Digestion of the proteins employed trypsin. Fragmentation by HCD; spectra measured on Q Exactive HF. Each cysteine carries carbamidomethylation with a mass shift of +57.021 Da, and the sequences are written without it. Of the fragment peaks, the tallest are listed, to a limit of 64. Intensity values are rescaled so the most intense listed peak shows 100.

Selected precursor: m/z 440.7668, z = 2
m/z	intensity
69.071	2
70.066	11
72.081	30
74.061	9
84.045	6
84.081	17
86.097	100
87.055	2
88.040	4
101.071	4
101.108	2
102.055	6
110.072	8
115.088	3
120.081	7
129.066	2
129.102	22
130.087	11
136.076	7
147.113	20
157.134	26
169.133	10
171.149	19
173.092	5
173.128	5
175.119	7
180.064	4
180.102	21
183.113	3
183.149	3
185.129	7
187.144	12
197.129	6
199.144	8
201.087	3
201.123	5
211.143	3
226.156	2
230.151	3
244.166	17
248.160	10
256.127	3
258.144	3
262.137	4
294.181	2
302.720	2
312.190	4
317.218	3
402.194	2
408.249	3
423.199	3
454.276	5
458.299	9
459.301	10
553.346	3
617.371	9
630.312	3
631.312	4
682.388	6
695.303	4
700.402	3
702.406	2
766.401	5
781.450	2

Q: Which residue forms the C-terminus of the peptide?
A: It is lysine (K).

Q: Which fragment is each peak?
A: 147.113: y_1 | 317.218: y_3 | 454.276: y_4 | 553.346: y_5 | 682.388: y_6 | 781.450: y_7 | 199.144: b_2 | 129.102: y_1-H2O | 130.087: y_1-NH3 | 171.149: a_2 | 423.199: internal EVHG | 72.081: imm V | 84.045: imm E-H2O | 84.081: imm K-NH3 | 86.097: imm L/I | 101.108: imm K | 102.055: imm E | 110.072: imm H

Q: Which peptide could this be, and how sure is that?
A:
* VVEVHGLK - 99%

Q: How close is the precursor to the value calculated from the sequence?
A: The calculated m/z is 440.7662, so the error is +1.4 ppm.

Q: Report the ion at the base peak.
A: m/z 86.097 is labelled imm L/I, which refers to the immonium ion of leucine or isoleucine.